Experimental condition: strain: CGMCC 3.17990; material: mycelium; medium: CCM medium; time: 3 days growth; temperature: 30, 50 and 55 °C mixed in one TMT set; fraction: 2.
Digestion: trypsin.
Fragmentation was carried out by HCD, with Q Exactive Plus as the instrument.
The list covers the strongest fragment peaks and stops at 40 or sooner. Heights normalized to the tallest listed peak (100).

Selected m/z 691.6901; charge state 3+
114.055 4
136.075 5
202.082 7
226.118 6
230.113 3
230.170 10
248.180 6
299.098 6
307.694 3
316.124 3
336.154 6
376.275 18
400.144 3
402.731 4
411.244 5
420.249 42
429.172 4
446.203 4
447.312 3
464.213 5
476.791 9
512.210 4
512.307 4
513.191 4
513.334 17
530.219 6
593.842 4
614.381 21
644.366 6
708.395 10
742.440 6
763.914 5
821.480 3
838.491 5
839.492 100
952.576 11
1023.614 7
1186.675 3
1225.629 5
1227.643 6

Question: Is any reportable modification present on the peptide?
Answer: Yes, the following: acetylation on the N-terminus and a TMT 6/10/11-plex tag on K17.

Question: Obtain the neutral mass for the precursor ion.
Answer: It comes to 2072.048 Da, via (m/z − 1.00728) × 3.

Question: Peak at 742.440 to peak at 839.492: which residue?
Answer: A residue mass of 97.053, that of proline (P), matches the observed gap of 97.052.

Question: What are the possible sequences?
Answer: [Acetyl]-ASNNTQGATYALPQTHK[TMT6plex] (near certain)

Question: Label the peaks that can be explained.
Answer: y5 (839.492); y5++ (420.249); y3 (614.381); y1 (376.275); y2 (513.334); y6 (952.576); intact tag (230.170); y11++ (708.395); y6++ (476.791); y7 (1023.614); internal SN (202.082); internal ATY (336.154); internal PQ (226.118); b5 (530.219); y4 (742.440); y9++ (644.366); y12-NH3++ (763.914); immonium Y (136.075); y5-H2O++ (411.244); y7++ (512.307); b5-NH3 (513.191); b4 (429.172); y8++ (593.842); b1 (114.055); b5-H2O (512.210); y8 (1186.675); internal SNN (316.124); y5-H2O (821.480); internal TQ (230.113); y3++ (307.694)

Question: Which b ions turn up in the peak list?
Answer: b1, b4 and b5.

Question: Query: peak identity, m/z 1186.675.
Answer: The peak at m/z 1186.675 belongs to y8, i.e. the last 8 residues (YALPQTHK), charge 1+.

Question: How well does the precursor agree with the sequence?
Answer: Calculation gives m/z 691.6903, hence an error of -0.2 ppm.

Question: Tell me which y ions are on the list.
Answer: y1, y2, y3, y4, y5, y6, y7, y8, y9 and y11.